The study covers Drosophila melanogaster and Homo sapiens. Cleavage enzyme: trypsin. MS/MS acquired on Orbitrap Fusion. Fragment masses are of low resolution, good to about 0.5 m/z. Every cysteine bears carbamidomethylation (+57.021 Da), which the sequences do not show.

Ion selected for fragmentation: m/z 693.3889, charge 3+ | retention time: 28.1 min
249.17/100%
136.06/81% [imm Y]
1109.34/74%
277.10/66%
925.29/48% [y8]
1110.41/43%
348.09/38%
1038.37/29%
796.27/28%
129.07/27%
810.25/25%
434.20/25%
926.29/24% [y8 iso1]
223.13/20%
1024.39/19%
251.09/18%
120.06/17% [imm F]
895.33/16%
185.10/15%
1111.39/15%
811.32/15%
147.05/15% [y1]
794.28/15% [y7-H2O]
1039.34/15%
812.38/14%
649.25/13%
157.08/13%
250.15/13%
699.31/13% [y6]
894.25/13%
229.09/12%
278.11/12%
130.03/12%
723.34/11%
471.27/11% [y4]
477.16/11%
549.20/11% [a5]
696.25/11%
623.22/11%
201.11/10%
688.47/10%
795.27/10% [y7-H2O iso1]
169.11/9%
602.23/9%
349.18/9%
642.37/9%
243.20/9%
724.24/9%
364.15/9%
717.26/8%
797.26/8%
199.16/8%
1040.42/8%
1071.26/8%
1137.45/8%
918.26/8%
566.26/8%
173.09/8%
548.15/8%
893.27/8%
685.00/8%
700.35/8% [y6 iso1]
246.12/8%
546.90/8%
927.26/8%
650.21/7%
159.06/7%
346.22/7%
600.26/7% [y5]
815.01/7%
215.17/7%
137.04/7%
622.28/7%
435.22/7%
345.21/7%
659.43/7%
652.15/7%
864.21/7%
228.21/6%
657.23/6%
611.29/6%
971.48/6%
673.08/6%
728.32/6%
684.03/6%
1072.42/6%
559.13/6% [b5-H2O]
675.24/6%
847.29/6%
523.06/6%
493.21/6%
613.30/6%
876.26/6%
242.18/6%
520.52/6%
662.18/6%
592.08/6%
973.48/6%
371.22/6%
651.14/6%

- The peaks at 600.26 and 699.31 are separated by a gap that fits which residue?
  Taking the difference yields 99.05, in agreement with valine (V), residue mass 99.07.

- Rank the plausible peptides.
  1. YKDLGIDFSNLLVEPVKK (0.98)

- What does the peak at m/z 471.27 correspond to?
  The peak at m/z 471.27 is assigned to y4, which represents the last 4 residues (PVKK), charge 1+.